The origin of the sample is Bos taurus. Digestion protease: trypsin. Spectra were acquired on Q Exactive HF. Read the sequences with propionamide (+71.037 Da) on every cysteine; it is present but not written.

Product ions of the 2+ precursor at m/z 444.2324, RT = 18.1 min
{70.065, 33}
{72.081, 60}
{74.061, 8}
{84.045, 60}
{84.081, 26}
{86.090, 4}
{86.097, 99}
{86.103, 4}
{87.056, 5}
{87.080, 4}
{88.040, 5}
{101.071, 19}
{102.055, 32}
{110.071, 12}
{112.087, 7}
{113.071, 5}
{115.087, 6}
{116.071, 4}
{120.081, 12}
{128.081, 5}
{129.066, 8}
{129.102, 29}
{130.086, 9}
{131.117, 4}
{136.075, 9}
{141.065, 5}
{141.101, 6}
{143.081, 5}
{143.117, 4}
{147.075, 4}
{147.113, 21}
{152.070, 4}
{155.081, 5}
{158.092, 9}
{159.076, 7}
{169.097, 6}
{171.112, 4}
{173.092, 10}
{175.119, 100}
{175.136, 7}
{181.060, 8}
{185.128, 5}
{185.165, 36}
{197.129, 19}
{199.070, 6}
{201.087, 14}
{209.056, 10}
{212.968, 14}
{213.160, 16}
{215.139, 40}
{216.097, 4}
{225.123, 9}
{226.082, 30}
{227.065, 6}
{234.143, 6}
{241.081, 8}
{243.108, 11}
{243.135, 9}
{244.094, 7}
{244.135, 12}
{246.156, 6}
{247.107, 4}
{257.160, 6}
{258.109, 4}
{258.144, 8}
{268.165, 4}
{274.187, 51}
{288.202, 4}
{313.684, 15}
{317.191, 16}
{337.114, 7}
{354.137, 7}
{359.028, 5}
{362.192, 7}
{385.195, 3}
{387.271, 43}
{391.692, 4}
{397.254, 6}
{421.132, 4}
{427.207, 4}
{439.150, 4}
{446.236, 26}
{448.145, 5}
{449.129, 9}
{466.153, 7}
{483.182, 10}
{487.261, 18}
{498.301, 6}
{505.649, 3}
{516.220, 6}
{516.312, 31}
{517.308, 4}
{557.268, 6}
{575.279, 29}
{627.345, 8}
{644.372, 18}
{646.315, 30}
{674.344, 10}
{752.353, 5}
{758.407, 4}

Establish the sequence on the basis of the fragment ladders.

For precursor m/z 444.2324 and charge 2+: neutral mass 886.450 Da.

y series, read from the C-terminus, starting from water plus a proton (19.018):
y1 175.119: +156.101 = R
y2 274.187: +99.068 = V
y3 387.271: +113.084 = L/I
y4 516.312: +129.041 = E
y5 644.372: +128.060 = Q
y6 758.407: +114.035 = N
Step from the last y ion to MH+: 129.05 = E

Answer: the peptide is ENQELVR, with calculated mass 886.451 Da. The ladders do not distinguish L from I.

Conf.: 0.99
Fragment matches:
ion	m/z
y(1)	175.119
y(2)	274.187
y(3)	387.271
y(4)	516.312
y(5)	644.372
y(6)	758.407
b(2)	244.094
y(1)-17	158.092
y(2)-17	257.160
y(4)-18	498.301
y(5)-17	627.345
y(5)-18^2	313.684
b(2)-18	226.082
b(2)-17	227.065
b(3)-18	354.137
b(4)-18	483.182
a(1)	102.055
a(2)	216.097
imm. V	72.081
imm. E-18	84.045
imm. L/I	86.097
imm. N	87.056
imm. Q	101.071
imm. R-17	112.087